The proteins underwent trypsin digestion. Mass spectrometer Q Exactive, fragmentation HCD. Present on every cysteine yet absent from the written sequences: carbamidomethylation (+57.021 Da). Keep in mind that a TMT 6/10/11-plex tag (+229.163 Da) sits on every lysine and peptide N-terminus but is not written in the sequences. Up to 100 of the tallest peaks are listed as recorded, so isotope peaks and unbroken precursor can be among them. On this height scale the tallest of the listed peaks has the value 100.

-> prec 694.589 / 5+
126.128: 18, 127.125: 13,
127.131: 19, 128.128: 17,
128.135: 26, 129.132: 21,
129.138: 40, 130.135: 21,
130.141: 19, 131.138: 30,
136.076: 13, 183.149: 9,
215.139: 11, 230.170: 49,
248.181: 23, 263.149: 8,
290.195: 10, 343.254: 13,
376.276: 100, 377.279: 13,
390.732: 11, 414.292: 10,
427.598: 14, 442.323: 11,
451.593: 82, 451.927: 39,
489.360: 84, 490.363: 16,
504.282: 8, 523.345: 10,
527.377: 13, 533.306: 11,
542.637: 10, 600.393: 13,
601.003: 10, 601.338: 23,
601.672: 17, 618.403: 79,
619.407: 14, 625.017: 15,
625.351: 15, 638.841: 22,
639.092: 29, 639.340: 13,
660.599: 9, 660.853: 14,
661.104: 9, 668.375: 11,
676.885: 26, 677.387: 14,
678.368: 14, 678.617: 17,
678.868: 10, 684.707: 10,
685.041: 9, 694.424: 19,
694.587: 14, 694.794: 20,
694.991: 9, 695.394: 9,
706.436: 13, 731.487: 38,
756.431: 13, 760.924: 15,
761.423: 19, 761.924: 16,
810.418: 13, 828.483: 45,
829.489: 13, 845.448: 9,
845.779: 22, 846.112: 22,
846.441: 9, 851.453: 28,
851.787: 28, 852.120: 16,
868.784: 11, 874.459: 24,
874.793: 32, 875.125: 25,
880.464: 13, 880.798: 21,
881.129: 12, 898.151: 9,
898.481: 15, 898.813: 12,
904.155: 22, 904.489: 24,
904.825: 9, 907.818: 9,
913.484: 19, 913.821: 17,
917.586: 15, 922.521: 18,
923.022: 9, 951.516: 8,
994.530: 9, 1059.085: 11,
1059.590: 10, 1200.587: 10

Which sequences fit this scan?
LALWDRRPDTTAPLTDRQTDSVLELK (0.99)

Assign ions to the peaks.
tag reporter 126.128
tag reporter 127.125
tag reporter 127.131
tag reporter 128.128
tag reporter 128.135
tag reporter 129.132
tag reporter 129.138
tag reporter 130.135
tag reporter 130.141
tag reporter 131.138
int. LT 215.139
cleaved tag 230.170
b1 343.254
y1 376.276
y1 isotope 377.279
b2 414.292
b9^3+ 451.593
b9^3+ isotope 451.927
y2 489.360
y2 isotope 490.363
b3 527.377
b12^3+ 542.637
y3-H2O 600.393
y3 618.403
y3 isotope 619.407
b9-NH3^2+ 668.375
b9^2+ 676.885
b9^2+ isotope 677.387
b16^3+ 684.707
b16^3+ isotope 685.041
prec^5+ 694.587
prec^5+ isotope 694.794
prec^5+ 2nd isotope 694.991
y4 731.487
b5 828.483
b5 isotope 829.489
b20^3+ 851.453
b20^3+ isotope 851.787
b20^3+ 2nd isotope 852.120
b21^3+ 880.464
b21^3+ isotope 880.798
b21^3+ 2nd isotope 881.129
b22^3+ 913.484
b22^3+ isotope 913.821
y6 917.586
y14^2+ 922.521
y14^2+ isotope 923.022
y17^2+ 1059.085
y17^2+ isotope 1059.590

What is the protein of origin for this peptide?
Conserved oligomeric Golgi complex subunit 3 (COG3, Q96JB2), residues 22 to 47.